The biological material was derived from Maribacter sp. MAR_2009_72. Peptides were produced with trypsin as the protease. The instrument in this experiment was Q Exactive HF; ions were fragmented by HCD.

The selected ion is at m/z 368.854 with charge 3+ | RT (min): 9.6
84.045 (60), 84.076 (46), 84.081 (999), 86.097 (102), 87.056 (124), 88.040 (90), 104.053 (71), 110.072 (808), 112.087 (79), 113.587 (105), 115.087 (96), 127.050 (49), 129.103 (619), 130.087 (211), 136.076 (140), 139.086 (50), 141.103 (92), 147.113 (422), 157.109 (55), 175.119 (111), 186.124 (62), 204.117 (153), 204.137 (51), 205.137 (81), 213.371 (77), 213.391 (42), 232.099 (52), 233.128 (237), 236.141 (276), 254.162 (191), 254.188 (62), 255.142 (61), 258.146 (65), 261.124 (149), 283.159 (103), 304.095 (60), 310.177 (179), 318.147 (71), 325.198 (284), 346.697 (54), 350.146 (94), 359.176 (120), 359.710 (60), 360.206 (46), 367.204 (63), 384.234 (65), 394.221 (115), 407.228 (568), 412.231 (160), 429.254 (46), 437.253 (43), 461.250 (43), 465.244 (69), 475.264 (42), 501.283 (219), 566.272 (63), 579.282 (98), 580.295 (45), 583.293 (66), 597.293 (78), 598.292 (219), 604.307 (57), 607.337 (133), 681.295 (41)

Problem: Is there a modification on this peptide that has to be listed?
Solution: None.

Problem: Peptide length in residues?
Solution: 10 residues.

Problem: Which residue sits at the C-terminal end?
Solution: K = lysine.

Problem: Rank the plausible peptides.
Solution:
- RPASNGDPYK	99%

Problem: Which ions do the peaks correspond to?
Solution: 147.113 (y1+) | 310.177 (y2+) | 407.228 (y3+) | 204.117 (y3++) | 579.282 (y5+) | 254.162 (b2+) | 325.198 (b3+) | 412.231 (b4+) | 583.293 (b6+) | 129.103 (y1-H2O+) | 130.087 (y1-NH3+) | 394.221 (b4-H2O+) | 566.272 (b6-NH3+) | 681.295 (b7-NH3+) | 384.234 (a4+) | 84.081 (imm(K-NH3)) | 87.056 (imm(N)) | 88.040 (imm(D)) | 112.087 (imm(R-NH3)) | 136.076 (imm(Y))

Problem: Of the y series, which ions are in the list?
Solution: y1, y2, y3 and y5.

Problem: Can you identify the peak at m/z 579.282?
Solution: m/z 579.282 is identified as y5+, representing the last 5 residues (GDPYK), charge 1+.

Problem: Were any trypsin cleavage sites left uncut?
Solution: None were missed.